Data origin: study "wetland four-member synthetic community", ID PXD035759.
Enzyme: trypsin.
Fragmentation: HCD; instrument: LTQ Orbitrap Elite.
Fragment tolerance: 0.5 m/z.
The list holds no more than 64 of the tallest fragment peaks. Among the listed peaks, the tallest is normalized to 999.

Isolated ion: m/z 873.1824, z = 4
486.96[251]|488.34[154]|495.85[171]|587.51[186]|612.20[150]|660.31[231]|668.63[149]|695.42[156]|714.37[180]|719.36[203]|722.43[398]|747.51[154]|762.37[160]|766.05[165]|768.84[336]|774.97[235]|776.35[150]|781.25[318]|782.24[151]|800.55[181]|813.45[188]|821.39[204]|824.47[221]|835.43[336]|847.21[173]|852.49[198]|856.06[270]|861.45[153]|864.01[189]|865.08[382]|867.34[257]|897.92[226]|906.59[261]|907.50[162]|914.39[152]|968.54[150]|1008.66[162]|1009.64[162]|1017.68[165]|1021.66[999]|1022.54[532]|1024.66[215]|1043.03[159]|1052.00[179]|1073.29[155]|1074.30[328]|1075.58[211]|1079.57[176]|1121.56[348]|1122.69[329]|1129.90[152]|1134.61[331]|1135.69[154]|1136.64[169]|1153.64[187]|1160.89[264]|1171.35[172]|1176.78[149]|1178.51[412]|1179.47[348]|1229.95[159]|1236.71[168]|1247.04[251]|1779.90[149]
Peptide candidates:
1) KYLLNSSTTINTANADM(+15.99)NSDNAIDAIDYALLK	0.90
Calculated mass: 3488.6981 Da
Intensity explained: 28%
Backbone bonds with an ion: 8 of 31
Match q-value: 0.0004
Protein: Endoglucanase F (celCCF, P37698)
Taxon: Ruminiclostridium cellulolyticum
Stretches of unproven order: K1-S6, S7-T9, N11-A22, D27-K32
Ions assigned: 1021.66: y_9, 1022.54: y_9 iso1, 1178.51: b_22^2, 722.43: y_6, 1121.56: b_10, 835.43: y_7, 1134.61: y_10, 906.59: y_8, 719.36: b_6, 1008.66: b_9, 1135.69: y_10 iso1